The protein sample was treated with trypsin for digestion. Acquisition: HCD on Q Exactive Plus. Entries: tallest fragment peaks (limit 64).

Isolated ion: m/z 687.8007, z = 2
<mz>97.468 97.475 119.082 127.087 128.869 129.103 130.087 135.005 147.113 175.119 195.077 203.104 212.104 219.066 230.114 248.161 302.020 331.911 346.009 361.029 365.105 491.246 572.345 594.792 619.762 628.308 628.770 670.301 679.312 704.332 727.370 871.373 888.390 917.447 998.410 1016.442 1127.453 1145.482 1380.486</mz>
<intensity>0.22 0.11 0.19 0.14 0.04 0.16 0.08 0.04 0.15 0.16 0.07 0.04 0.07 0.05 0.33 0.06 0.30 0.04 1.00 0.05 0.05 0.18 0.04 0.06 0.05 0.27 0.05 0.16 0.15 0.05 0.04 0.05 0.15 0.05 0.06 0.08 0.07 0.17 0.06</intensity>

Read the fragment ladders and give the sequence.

The 2+ precursor at m/z 687.8007 corresponds to a neutral mass of 1373.587 Da.

y ladder (C-terminus first), start = water + proton (19.018):
y1 147.113: +128.095 = K
y2 248.161: +101.048 = T
y4 491.246: +243.085 = a gap that could be D + Q, or E + N, or G + W
y5 628.308: +137.062 = H
y6 727.370: +99.062 = V
y8 1016.442: +289.072 = a gap that could be C(+57.02) + E
y9 1145.482: +129.040 = E
From the last y ion to the whole peptide (MH+): 229.11 = a gap that could be Q + T

With a proton (1.007) as the starting point, the b ladder from the N-terminus reads:
b2 230.114: +229.107 = a gap that could be Q + T
b 998.410: +768.296 = an open gap
b 1127.453: +129.043 = E
Subtracting water and the last b ion from MH+: 229.13 = a gap that could be K + T

Between the cleavages of b 998.410 and y 491.246, by the precursor mass: 114.05 = N

That gives <gap 229.107>E<gap 289.072>VHNETK; these steps do not settle the rest.

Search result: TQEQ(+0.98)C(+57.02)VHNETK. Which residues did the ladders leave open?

- TQ: calculated 229.106, observed 229.107
- Q(+0.98)C(+57.02): calculated 289.073, observed 289.072
Whole peptide: calculated 1373.588 Da, measured 1373.587.

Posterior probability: 0.90
Ions assigned: 147.113 -> y1; 248.161 -> y2; 491.246 -> y4; 628.308 -> y5; 727.370 -> y6; 1016.442 -> y8; 1145.482 -> y9; 230.114 -> b2; 998.410 -> b8; 1127.453 -> b9; 129.103 -> y1-18; 130.087 -> y1-17; 628.770 -> y10-17^2+; 212.104 -> b2-18